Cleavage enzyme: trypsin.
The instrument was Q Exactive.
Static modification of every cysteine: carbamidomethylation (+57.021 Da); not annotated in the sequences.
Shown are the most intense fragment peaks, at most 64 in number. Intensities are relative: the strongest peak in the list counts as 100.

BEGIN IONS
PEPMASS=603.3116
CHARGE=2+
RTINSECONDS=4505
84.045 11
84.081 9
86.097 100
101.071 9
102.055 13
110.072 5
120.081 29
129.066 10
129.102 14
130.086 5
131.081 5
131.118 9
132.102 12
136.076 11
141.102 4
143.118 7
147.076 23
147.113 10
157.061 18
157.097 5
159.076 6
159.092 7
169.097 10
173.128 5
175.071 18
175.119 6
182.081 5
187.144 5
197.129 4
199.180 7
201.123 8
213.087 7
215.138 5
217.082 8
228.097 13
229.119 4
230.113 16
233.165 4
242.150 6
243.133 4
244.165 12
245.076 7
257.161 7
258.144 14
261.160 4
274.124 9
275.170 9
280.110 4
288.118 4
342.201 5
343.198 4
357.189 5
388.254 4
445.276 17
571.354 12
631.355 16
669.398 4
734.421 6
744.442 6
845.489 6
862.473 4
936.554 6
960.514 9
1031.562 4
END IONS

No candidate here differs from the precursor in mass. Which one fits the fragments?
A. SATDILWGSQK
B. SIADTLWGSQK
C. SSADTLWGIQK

Answer: C

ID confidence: 99%
Ion assignments: y1 147.113, y2 275.170, y3 388.254, y4 445.276, y5 631.355, y6 744.442, y7 845.489, y8 960.514, y9 1031.562, b2 175.071, y1-H2O 129.102, y1-NH3 130.086, y2-H2O 257.161, y2-NH3 258.144, b2-H2O 157.061, b3-H2O 228.097, a2 147.076, internal SA-CO 131.081, internal SA 159.076, internal TL-CO 187.144, internal TL-H2O 197.129, internal TL 215.138, internal DT 217.082, internal IQ 242.150, internal ADT 288.118, internal LWG 357.189, Q-NH3 immonium 84.045, K-NH3 immonium 84.081, L/I immonium 86.097, Q immonium 101.071, W immonium 159.092